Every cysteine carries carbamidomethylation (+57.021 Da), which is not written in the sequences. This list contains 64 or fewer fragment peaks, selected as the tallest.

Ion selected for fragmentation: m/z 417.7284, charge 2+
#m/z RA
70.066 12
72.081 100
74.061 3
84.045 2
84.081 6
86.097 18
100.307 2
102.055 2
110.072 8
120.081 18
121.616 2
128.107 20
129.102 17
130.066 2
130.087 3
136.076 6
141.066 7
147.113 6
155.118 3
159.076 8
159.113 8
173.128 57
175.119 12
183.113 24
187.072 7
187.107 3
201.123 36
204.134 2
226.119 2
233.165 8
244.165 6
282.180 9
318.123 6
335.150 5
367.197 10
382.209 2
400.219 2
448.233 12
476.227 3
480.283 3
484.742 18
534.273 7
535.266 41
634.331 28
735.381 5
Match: VTVSICR
Certainty: 0.99
Mods: only the fixed ones
Molecular formula: C34H63N11O11S
Bonds covered: 6 of 6
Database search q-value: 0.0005
Source protein: Alpha-2-macroglobulin (A2M, P01023)
Precursor neutral mass: 833.442 Da
Specificity: one end was not made by the enzyme
Order taken from the database: none
What each peak is: 72.081 imm(V); 173.128 a2; 535.266 y4; 201.123 b2; 634.331 y5; 183.113 b2-H2O; 86.097 imm(L/I); 448.233 y3; 175.119 y1; 282.180 b3-H2O; 159.113 internal VS-CO; 318.123 y2-NH3; 335.150 y2; 735.381 y6; 187.107 internal VS; 74.061 imm(T)

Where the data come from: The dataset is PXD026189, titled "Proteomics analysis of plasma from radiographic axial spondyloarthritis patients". This one is from Homo sapiens. Plasma depleted of six abundant proteins (Hu6 affinity cartridge), short SDS-PAGE migration, single band excised, trypsin digestion, label-free LC-MS/MS on Q Exactive HF. Experimental condition: material: depleted plasma; treatment: adalimumab; clinical group: axial spondyloarthritis, non-responder. The sample was digested using trypsin. Measured on Q Exactive HF.